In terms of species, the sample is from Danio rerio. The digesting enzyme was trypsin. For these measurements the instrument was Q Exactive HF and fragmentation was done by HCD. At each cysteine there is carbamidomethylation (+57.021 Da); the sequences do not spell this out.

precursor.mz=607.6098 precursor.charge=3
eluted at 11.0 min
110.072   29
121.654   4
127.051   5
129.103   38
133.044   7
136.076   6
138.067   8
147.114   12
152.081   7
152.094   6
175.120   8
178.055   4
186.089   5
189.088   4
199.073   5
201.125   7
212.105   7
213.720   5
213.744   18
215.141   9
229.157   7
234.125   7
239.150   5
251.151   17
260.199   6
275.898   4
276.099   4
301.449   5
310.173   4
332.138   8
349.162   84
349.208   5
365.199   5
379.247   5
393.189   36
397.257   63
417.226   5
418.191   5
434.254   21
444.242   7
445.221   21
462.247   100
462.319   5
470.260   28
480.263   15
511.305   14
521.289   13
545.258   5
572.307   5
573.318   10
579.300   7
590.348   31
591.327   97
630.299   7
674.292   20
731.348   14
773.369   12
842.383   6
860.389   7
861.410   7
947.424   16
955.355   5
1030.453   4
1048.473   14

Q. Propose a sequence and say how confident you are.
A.
1. KAGGACEVTSETCPPEK, probability 0.99

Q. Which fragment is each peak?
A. 147.114 is y1; 470.260 is y4; 630.299 is y5; 731.348 is y6; 860.389 is y7; 947.424 is y8; 1048.473 is y9; 545.258 is b6; 674.292 is b7; 773.369 is b8; 129.103 is y1-H2O; 842.383 is y7-H2O; 1030.453 is y9-H2O; 239.150 is b3-H2O; 133.044 is C(cam) immonium

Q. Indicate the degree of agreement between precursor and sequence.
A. The error is -0.3 ppm, given a calculated m/z of 607.6100.

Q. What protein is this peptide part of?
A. Cocaine-and amphetamine-regulated transcript protein-like 1 (ly97.3, A0A2R8RTX1), residues 30 to 46.

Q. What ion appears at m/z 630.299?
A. m/z 630.299 is labelled y5, which refers to the last 5 residues (CPPEK), charge 1+.

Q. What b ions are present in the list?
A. b6, b7 and b8.